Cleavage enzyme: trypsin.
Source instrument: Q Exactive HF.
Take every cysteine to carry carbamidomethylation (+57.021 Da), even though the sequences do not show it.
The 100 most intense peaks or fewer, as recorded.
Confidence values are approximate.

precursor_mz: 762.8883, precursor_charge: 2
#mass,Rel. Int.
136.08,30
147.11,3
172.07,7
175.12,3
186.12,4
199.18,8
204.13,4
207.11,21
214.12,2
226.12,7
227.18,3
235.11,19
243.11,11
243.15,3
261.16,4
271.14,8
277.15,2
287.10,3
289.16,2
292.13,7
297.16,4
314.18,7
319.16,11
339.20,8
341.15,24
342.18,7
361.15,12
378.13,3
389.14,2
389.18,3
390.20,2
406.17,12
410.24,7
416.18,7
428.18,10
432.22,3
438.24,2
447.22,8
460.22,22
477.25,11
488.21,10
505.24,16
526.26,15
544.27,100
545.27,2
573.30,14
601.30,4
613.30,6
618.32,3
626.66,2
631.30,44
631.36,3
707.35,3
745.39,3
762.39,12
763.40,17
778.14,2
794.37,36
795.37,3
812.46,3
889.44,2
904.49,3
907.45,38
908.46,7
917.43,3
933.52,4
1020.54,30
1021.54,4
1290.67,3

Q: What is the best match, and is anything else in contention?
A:
#1 YAGNVIIYSPGADGK [confident, 99%]

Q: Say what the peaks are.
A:
imm Y	136.08
y1	147.11
GN internal	172.07
y2-H2O	186.12
II-CO internal	199.18
y2	204.13
a2	207.11
NV internal	214.12
PGA internal	226.12
II internal	227.18
b2	235.11
AGN internal	243.11
GNV internal	271.14
IY internal	277.15
b3	292.13
y3	319.16
PGAD internal	341.15
AGNV internal	342.18
b4-NH3	389.14
y4	390.20
b4	406.17
y5	447.22
a5	477.25
b5-NH3	488.21
b5	505.24
y6-H2O	526.26
y6	544.27
y6 M+1	545.27
b6-NH3	601.30
y7-H2O	613.30
b6	618.32
y7	631.30
y8	794.37
y8 M+1	795.37
y9-H2O	889.44
y9	907.45
y9 M+1	908.46
y10	1020.54
y10 M+1	1021.54
y13	1290.67

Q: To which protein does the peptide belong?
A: Actin patches distal protein 1 (KK1_044709, A0A151QVX0), residues 188 to 202.

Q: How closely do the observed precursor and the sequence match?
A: With a calculated m/z of 762.8883, the error comes to 0.0 ppm.

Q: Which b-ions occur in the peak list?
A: b2, b3, b4, b5 and b6.

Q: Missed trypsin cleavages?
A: No.